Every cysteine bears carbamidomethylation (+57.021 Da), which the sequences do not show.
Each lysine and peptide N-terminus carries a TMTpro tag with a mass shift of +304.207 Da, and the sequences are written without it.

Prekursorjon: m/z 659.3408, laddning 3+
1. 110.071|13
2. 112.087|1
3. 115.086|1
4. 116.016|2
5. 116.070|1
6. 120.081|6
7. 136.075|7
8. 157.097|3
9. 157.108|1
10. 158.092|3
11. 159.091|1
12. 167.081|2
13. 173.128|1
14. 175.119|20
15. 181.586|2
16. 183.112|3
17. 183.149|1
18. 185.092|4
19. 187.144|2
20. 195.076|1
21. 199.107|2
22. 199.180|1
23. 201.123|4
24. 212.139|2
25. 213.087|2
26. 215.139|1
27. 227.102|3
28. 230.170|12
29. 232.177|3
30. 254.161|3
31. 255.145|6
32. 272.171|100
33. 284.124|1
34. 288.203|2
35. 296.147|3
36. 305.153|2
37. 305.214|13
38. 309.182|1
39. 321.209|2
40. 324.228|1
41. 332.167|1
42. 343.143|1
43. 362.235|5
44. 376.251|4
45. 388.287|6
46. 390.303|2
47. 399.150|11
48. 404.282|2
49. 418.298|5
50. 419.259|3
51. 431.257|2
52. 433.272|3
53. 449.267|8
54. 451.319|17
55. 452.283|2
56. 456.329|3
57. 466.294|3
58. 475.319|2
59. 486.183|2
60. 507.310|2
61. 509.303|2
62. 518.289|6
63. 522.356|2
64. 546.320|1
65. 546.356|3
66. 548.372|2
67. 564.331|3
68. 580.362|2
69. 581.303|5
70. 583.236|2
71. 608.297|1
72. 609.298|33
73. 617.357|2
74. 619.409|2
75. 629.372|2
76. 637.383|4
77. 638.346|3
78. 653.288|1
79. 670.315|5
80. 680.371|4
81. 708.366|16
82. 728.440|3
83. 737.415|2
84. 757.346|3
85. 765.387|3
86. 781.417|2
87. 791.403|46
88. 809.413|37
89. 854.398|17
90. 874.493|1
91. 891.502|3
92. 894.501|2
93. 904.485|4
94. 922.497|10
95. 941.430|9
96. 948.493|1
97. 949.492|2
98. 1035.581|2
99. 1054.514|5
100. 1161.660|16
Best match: GSCVTLLSPSPEGDPR, probability 0.99
Modifications: only the fixed ones
Chemical formula: C77[13C]7H139N21[15N]2O29S
Calculated mass: 1975.0005 Da
Mass error: +0.0 ppm
Cleavages seen: 12 of 15
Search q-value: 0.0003
Precursor neutral mass: 1975.001 Da
Annotation:
y2 272.17
b5-H2O 791.40
b5 809.41
b3 609.30
y1 175.12
y8 854.40
b4 708.37
cleaved tag 305.21
int PEGD 399.15
b6 922.50
y9 941.43
b2 449.27
y2-NH3 255.15
b1 362.24
y10 1054.51
a3 581.30
y6 670.32
a4 680.37
int VT 201.12
int SP 185.09
b6-H2O 904.49
y1-NH3 158.09
int VT-H2O 183.11
int SP-CO 157.10
y2-H2O 254.16
y7 757.35
int PE 227.10
a6 894.50
int PSPEGD 583.24
int PE-CO 199.11
b2-H2O 431.26
int TL-CO 187.14
int SP-H2O 167.08
int DP 213.09
a5 781.42
b7 1035.58
int VT-CO 173.13
y6-NH3 653.29
int TL 215.14
int PEG 284.12
immonium R-NH3 112.09
y1-H2O 157.11

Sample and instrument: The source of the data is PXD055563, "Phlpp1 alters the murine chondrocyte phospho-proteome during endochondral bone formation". In terms of species, the sample is from Mus musculus. Experimental condition: material: chondrocytes; extract: total protein (unenriched); fraction: 01. The protease here was trypsin. MS used: Orbitrap Fusion Lumos.